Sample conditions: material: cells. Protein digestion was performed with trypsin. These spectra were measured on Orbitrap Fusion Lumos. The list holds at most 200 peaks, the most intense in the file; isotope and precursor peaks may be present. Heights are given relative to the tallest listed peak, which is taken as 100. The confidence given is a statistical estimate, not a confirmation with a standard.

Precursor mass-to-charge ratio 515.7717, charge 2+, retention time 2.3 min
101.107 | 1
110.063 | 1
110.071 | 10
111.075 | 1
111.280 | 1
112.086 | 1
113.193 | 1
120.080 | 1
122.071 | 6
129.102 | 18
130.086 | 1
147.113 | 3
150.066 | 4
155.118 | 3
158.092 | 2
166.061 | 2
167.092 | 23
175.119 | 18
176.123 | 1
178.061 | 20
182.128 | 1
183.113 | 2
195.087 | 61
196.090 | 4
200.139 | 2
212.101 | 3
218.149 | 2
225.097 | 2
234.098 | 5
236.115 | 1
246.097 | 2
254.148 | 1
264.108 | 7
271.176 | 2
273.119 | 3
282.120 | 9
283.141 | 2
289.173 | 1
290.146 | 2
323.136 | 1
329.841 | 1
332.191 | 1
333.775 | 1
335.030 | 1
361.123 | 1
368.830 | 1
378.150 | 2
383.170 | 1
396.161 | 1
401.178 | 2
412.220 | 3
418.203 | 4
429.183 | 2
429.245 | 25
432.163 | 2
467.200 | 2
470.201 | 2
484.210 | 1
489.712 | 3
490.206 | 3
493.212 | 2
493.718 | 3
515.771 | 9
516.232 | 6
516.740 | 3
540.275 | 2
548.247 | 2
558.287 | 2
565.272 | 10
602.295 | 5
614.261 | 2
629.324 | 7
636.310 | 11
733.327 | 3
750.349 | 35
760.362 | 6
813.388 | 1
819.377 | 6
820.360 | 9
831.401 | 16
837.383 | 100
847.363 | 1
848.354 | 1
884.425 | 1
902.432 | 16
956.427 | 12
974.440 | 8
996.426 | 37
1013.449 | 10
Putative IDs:
- KAAMAEPNAK - 99%
Modified residues: none
Explained intensity: 21%
Bonds covered: 9 of 9
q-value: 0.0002
Observed mass: 1029.529 Da
Assigned peaks: 101.107: a_1 | 129.102: y_1-H2O | 130.086: y_1-NH3 | 147.113: y_1 | 182.128: b_2-H2O | 183.113: b_2-NH3 | 200.139: b_2 | 218.149: y_2 | 254.148: b_3-NH3 | 271.176: b_3 | 332.191: y_3 | 412.220: y_4-NH3 | 429.245: y_4 | 515.771: parent 2+ | 540.275: y_5-H2O | 558.287: y_5 | 602.295: b_6 | 629.324: y_6 | 760.362: y_7 | 813.388: b_8 | 831.401: y_8 | 884.425: b_9 | 902.432: y_9
Apparently also in the isolation window: GHSNAFQDR (2+, m/z 516.24): 175.119: y_1 | 195.087: b_2 | 282.120: b_3 | 290.146: y_2 | 396.161: b_4 | 418.203: y_3 | 467.200: b_5 | 565.272: y_4 | 636.310: y_5 | 750.349: y_6 | 837.383: y_7 | 974.440: y_8